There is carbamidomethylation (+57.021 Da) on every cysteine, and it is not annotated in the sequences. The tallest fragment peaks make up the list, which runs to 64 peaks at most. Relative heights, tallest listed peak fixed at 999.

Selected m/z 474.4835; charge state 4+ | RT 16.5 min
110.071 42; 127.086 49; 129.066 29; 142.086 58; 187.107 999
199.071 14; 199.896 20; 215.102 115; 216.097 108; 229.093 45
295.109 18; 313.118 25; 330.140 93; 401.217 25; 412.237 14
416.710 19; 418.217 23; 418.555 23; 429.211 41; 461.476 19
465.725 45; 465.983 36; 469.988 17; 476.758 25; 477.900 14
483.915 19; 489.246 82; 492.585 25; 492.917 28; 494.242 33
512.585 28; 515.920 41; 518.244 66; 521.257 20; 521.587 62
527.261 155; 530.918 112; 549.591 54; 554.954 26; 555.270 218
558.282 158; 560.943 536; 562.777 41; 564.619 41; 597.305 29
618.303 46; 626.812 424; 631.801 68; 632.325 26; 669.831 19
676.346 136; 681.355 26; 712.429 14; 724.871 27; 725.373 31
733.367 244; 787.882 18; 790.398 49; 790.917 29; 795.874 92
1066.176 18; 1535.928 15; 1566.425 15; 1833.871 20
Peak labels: {"y8(2+)": 558.28, "y9(2+) +H": 626.81, "y10(2+) +V": 676.35, "y11(2+) +N": 733.37, "y11(3+)": 489.25, "y12(3+) +N": 527.26, "y13(3+) +T": 560.94, "b2 +DV": 215.10, "y9-NH3(2+)": 618.30, "a2": 187.11, "internal TN": 216.10, "internal NN": 229.09, "internal TNN": 330.14, "internal VTNN": 429.21, "immonium H": 110.07}
Call: DVTNNVHYENYRSRK
Match confidence: very strong
Taxon: Homo sapiens
Order not fixed by the main ion series: D1-V2, Y8-K15

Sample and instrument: In terms of species, the sample is from Homo sapiens. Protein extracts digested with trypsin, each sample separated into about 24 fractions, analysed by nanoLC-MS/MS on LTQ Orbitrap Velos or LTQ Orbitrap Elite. The proteins had been digested by trypsin. Fragmentation type: HCD.